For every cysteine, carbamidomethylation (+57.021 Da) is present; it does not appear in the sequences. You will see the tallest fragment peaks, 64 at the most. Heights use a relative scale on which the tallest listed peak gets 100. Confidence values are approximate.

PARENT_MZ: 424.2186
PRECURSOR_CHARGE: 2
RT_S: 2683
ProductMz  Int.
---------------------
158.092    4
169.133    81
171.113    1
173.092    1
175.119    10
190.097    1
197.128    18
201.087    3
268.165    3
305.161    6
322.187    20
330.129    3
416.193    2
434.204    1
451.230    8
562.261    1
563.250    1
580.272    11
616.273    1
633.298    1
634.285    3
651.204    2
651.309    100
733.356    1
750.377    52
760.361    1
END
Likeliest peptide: PVAEEFR
Conf.: 0.99
Mods: none
Chemical formula: C38H58N10O12
Theoretical neutral mass: 846.4236 Da
Precursor error: -1.1 ppm
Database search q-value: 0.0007
From protein: Apolipoprotein A-I (Apoa1, Q00623)
Protein's organism: Mus musculus
Measured neutral mass: 846.423 Da
Order not shown by the fragments: none
Interpreted peaks:
m/z 175.12: y1+
m/z 322.19: y2+
m/z 451.23: y3+
m/z 580.27: y4+
m/z 651.31: y5+
m/z 750.38: y6+
m/z 197.13: b2+
m/z 268.17: b3+
m/z 158.09: y1-NH3+
m/z 305.16: y2-NH3+
m/z 434.20: y3-NH3+
m/z 562.26: y4-H2O+
m/z 563.25: y4-NH3+
m/z 633.30: y5-H2O+
m/z 634.29: y5-NH3+
m/z 733.36: y6-NH3+
m/z 169.13: a2+
m/z 171.11: internal-VA
m/z 173.09: internal-AE-CO
m/z 201.09: internal-AE
m/z 330.13: internal-AEE

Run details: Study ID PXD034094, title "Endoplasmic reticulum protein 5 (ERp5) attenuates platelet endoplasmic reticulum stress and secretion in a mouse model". Species sampled: Mus musculus. Sample details: genotype: wild type; material: platelet releasate; treatment: thrombin 0.5 U/ml; time: 5 min; sex: male. Protease: trypsin. Spectra were recorded on Q Exactive HF using HCD fragmentation.